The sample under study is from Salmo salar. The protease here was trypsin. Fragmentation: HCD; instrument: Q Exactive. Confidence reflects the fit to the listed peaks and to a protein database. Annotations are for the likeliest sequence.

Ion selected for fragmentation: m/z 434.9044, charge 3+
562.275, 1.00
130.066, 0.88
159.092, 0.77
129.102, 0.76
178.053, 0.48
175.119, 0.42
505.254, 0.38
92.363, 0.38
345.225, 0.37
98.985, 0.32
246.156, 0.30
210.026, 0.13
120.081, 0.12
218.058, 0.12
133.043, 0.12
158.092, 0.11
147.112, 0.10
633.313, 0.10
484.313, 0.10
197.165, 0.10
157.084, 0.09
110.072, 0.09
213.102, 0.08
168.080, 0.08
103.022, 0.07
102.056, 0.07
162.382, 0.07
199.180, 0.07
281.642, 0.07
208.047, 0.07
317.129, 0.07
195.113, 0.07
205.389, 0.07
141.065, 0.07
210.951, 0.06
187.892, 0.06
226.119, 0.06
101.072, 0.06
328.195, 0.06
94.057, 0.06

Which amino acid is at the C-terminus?
R, arginine.

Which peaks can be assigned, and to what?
{"175.119": "y_1", "246.156": "y_2", "345.225": "y_3", "505.254": "y_4", "562.275": "y_5", "281.642": "y_5(2+)", "633.313": "y_6", "484.313": "b_4", "158.092": "y_1-NH3", "328.195": "y_3-NH3", "218.058": "internal GC(+57.02)", "317.129": "internal GC(+57.02)V", "102.056": "E immonium", "133.043": "C(cam) immonium", "159.092": "W immonium"}

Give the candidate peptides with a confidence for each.
KLLEWAGC(+57.02)VAR - high, 99%

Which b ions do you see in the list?
b4.

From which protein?
Deoxynucleoside triphosphate triphosphohydrolase SAMHD1 (LOC123739282, A0ABM3EF46), residues 471 to 481; the same sequence is also encoded elsewhere (other genes: 5).

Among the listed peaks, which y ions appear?
y1, y2, y3, y4, y5 and y6.